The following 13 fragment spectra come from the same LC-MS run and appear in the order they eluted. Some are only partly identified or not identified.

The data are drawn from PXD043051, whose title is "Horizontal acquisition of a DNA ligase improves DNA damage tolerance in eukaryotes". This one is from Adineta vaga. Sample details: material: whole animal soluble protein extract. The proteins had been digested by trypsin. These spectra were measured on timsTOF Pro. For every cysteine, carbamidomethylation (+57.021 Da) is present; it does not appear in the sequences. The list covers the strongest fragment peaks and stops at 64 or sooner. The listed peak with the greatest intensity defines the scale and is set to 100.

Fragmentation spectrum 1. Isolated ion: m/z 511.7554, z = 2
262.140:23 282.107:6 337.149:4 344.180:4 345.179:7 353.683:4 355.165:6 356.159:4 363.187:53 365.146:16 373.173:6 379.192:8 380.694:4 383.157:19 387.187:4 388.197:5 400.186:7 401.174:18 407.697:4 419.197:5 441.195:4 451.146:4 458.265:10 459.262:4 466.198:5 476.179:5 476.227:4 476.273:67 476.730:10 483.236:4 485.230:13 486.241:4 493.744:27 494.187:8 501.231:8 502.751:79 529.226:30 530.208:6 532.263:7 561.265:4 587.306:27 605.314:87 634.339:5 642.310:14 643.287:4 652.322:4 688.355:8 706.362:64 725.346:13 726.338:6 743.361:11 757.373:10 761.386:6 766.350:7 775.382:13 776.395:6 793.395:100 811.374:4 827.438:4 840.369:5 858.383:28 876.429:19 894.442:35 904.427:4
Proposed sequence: QTSTELTDK
Certainty: almost certain
Competing matches: none
Stretches of unproven order: D8-K9
Peak labels: 262.140 y2; 363.187 y3; 476.273 y4; 605.314 y5; 706.362 y6; 353.683 y6++; 793.395 y7; 894.442 y8; 345.179 y3-H2O; 458.265 y4-H2O; 587.306 y5-H2O; 688.355 y6-H2O; 775.382 y7-H2O; 388.197 y7-H2O++; 876.429 y8-H2O; 400.186 b4-H2O; 529.226 b5-H2O; 530.208 b5-NH3; 642.310 b6-H2O; 643.287 b6-NH3; 743.361 b7-H2O; 858.383 b8-H2O; 502.751 prec-H2O++; 344.180 internal TEL

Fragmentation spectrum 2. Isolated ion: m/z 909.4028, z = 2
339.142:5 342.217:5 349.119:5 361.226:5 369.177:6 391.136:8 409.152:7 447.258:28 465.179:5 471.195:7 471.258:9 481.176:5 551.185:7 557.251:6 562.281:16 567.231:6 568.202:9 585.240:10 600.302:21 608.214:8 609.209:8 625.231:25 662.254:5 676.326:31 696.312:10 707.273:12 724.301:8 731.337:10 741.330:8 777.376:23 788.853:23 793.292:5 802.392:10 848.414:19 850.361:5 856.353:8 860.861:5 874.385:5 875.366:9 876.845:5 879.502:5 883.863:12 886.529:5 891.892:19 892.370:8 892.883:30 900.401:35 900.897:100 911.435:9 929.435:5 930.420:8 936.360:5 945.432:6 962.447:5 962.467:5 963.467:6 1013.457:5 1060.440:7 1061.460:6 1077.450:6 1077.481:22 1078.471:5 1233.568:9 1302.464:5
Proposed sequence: no peptide assigned

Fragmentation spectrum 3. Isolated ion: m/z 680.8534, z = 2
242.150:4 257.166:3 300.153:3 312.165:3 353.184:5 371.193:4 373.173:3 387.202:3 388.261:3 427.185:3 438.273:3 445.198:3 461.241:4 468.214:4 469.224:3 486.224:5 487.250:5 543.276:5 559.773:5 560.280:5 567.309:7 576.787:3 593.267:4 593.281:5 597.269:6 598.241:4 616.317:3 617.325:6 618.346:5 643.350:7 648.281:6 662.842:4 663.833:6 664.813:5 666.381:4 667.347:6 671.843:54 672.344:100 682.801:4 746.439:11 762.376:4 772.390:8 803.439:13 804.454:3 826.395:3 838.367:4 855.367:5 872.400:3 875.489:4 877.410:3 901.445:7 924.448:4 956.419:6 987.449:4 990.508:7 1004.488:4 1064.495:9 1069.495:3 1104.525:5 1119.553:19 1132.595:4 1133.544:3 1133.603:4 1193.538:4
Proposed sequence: QLEDEKETLQK
Certainty: highly likely
Competing matches: none
Stretches of unproven order: Q1-L2, T8-K11
Peak labels: 618.346 y5; 746.439 y6; 875.489 y7; 990.508 y8; 1119.553 y9; 560.280 y9++; 242.150 b2; 371.193 b3; 486.224 b4; 872.400 b7; 487.250 y8-NH3++; 353.184 b3-H2O; 468.214 b4-H2O; 598.241 b5-NH3; 855.367 b7-NH3; 956.419 b8-NH3; 671.843 prec-H2O++; 672.344 prec-NH3++; 373.173 internal DEK

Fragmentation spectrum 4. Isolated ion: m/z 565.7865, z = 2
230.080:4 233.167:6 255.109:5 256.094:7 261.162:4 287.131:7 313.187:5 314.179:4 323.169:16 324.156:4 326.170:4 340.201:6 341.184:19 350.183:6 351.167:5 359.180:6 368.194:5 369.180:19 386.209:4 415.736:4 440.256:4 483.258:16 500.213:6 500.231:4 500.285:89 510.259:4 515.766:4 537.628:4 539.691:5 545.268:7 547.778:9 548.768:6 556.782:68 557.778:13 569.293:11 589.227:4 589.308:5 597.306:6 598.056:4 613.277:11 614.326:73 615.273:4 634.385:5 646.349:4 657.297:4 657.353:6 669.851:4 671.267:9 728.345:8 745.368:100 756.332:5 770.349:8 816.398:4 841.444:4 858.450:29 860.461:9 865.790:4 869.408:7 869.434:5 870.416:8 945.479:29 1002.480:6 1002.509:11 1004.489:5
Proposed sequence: not identified

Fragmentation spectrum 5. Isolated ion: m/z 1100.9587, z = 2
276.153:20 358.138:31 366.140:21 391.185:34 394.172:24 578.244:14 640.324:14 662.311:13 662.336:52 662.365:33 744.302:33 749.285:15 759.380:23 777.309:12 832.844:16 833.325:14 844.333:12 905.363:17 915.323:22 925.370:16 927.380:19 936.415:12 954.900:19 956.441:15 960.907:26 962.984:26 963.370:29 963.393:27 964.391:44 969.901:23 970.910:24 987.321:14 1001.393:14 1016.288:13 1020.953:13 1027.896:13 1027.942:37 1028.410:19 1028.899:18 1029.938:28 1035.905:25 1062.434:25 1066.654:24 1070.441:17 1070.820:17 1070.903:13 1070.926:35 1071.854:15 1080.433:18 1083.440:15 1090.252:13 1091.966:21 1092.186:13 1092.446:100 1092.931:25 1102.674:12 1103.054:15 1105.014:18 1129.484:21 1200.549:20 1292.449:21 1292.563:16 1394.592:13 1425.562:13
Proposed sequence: unidentified

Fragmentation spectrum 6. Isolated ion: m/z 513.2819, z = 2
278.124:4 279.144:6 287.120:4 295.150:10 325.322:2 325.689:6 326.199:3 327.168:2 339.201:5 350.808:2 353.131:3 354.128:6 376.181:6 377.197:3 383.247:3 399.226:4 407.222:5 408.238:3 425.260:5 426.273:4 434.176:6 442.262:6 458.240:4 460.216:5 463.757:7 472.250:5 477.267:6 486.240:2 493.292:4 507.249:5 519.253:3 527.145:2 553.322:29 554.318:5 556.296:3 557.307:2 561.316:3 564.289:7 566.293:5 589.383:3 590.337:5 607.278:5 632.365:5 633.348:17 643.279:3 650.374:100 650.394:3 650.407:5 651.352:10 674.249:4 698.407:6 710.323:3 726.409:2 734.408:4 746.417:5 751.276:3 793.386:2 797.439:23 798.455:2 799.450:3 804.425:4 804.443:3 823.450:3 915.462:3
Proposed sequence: DLFPQLHR
Certainty: more likely than not
Competing matches: none
Peak labels: 425.260 y3; 553.322 y4; 650.374 y5; 325.689 y5++; 797.439 y6; 399.226 y6++; 376.181 b3; 295.150 y2-NH3; 408.238 y3-NH3; 633.348 y5-NH3; 339.201 internal PQL

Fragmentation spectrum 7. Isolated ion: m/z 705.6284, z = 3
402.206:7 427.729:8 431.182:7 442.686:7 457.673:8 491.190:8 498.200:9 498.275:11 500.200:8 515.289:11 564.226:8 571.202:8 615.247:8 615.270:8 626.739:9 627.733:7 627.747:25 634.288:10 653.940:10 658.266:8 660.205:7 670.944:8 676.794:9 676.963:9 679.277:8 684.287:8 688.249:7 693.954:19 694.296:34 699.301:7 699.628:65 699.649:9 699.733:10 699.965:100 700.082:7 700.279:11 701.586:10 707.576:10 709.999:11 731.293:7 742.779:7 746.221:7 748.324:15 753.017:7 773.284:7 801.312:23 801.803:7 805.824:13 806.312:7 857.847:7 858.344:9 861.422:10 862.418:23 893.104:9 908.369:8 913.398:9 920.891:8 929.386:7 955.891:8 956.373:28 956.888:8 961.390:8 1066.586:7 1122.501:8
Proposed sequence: no peptide assigned

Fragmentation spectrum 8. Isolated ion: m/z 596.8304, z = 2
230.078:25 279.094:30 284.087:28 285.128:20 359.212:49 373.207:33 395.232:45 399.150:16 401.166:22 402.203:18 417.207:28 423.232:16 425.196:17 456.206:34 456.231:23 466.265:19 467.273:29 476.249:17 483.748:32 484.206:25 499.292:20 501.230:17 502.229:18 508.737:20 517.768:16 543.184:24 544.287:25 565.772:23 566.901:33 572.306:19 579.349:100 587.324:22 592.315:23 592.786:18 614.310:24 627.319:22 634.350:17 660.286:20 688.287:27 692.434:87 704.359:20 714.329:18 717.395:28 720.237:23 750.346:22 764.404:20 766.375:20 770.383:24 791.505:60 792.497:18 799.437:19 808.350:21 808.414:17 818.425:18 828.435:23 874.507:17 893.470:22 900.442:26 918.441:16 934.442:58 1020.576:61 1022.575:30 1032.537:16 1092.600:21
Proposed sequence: unidentified

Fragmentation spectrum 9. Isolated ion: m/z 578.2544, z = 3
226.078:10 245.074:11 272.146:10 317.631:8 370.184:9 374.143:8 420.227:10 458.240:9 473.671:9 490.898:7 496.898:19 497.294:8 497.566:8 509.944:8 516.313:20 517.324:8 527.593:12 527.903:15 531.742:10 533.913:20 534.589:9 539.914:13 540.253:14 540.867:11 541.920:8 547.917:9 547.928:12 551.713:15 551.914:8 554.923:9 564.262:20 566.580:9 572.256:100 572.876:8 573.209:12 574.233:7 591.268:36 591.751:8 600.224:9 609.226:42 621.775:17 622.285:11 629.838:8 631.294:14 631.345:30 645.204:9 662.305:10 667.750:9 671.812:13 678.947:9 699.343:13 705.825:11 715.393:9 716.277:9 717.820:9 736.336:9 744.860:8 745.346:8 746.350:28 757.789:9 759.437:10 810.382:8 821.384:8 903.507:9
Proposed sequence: unidentified

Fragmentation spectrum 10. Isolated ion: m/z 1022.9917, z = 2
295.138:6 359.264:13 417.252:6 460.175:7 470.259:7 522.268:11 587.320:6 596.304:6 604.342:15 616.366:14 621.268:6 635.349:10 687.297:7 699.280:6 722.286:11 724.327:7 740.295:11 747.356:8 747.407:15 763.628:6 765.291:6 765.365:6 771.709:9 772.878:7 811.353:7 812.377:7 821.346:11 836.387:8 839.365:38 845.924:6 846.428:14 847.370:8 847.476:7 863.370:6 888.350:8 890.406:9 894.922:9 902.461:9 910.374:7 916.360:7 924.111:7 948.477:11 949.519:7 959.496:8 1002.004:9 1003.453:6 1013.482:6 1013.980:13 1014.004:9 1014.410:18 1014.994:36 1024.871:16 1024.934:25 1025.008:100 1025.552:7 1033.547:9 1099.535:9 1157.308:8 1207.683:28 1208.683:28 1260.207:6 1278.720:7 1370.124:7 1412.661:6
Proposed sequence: EKFINDCYEVMQELVK
Certainty: more likely than not
Competing matches: none
Peak labels: 359.264 y3; 616.366 y5; 747.407 y6; 747.356 b6; 812.377 y13-NH3++; 1013.980 prec-H2O++

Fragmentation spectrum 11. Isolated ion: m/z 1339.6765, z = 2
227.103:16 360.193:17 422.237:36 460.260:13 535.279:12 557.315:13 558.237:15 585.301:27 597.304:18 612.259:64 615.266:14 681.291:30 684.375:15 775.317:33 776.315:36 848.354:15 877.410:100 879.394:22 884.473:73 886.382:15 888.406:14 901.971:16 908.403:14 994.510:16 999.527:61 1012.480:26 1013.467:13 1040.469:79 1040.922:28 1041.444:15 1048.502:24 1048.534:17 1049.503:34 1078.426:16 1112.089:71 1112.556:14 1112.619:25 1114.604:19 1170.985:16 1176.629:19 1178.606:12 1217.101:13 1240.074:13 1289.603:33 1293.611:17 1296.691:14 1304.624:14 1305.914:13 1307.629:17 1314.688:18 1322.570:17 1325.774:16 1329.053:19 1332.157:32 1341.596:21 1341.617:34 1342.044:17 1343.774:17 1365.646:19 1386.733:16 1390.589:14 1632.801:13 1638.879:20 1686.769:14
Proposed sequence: no reliable match

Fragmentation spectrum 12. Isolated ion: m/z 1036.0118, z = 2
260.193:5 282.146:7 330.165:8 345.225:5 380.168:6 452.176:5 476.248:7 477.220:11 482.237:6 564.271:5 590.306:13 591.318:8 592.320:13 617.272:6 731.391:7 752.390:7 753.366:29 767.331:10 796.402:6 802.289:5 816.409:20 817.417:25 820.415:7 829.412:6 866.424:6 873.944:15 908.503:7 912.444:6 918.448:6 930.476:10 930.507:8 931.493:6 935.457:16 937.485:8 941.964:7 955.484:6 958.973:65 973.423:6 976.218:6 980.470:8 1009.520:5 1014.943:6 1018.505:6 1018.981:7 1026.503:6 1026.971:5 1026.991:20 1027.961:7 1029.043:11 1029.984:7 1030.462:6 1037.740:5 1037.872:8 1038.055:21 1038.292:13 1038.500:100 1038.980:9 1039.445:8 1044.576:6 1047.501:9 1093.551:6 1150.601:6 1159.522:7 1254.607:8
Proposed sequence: unidentified

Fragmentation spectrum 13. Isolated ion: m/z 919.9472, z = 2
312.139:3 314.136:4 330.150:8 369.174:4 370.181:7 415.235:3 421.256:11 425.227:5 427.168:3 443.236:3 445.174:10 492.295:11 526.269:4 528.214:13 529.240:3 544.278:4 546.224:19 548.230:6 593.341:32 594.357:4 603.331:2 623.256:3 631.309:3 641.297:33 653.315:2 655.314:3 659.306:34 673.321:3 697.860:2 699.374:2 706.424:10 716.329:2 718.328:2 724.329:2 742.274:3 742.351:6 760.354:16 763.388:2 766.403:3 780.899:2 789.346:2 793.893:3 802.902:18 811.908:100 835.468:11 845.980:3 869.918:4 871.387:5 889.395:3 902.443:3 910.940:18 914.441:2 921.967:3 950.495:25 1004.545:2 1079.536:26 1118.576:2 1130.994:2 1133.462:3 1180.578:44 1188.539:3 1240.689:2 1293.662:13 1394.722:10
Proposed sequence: no peptide assigned